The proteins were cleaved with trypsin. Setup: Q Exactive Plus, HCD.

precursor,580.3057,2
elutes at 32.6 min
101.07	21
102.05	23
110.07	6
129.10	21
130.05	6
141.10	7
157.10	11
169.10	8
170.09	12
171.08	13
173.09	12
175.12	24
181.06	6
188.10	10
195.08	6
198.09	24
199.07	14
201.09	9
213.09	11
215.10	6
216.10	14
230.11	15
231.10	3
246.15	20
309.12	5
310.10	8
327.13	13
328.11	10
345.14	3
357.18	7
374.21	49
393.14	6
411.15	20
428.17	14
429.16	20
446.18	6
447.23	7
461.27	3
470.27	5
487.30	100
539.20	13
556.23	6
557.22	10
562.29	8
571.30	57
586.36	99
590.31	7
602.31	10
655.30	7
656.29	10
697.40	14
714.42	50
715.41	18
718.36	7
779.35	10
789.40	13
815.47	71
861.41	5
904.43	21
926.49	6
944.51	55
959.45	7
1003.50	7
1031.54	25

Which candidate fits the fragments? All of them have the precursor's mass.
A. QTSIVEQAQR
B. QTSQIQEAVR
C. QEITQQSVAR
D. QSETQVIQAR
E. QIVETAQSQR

Final answer: D, QSETQVIQAR.

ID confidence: confident
Assigned peaks:
- 175.12: y1
- 246.15: y2
- 374.21: y3
- 487.30: y4
- 586.36: y5
- 714.42: y6
- 815.47: y7
- 944.51: y8
- 1031.54: y9
- 216.10: b2
- 345.14: b3
- 446.18: b4
- 357.18: y3-NH3
- 470.27: y4-NH3
- 697.40: y6-NH3
- 926.49: y8-H2O
- 198.09: b2-H2O
- 199.07: b2-NH3
- 327.13: b3-H2O
- 328.11: b3-NH3
- 428.17: b4-H2O
- 429.16: b4-NH3
- 556.23: b5-H2O
- 557.22: b5-NH3
- 655.30: b6-H2O
- 656.29: b6-NH3
- 101.07: a1
- 188.10: a2
- 571.30: p-H2O(2+)
- 213.09: internal ET-H2O
- 230.11: internal TQ
- 231.10: internal ET
- 102.05: imm E